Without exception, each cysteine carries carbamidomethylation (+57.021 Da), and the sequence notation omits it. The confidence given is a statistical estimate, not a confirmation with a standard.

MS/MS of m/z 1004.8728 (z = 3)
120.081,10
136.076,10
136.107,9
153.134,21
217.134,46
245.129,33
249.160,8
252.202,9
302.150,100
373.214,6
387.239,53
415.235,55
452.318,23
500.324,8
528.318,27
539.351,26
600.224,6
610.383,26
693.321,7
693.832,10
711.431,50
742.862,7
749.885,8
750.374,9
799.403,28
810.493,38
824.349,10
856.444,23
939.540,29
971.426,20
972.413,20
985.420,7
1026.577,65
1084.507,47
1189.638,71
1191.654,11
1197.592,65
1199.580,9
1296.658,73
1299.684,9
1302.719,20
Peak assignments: [(120.081, "imm(F)"), (136.076, "imm(Y)"), (136.107, "y1-NH3"), (153.134, "y1"), (217.134, "int. PF-CO"), (245.129, "int. PF"), (252.202, "y2"), (302.150, "int. PFG"), (415.235, "int. PFGL"), (452.318, "y4"), (528.318, "int. PFGLL"), (539.351, "y5"), (610.383, "y6"), (711.431, "y7"), (799.403, "b14²⁺"), (810.493, "y8"), (824.349, "b7"), (939.540, "y9"), (971.426, "b8"), (1026.577, "y10"), (1084.507, "b9"), (1189.638, "y11"), (1197.592, "b10"), (1296.658, "b11"), (1302.719, "y12")]
Sequence: VNSEQEHFLIVPFGLLYSEVTASSLVK(+6) - confident, 99%
Error: +0.5 ppm
Intensity explained: 82%

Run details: Species of origin: Mus musculus. Sample conditions: material: embryonic stem cells; silac mix: Tet1 FLAG IP (light) vs empty vector IP (heavy). Enzyme used for proteolysis: trypsin. Peptides were fragmented with HCD and the spectra were recorded on LTQ Orbitrap Velos.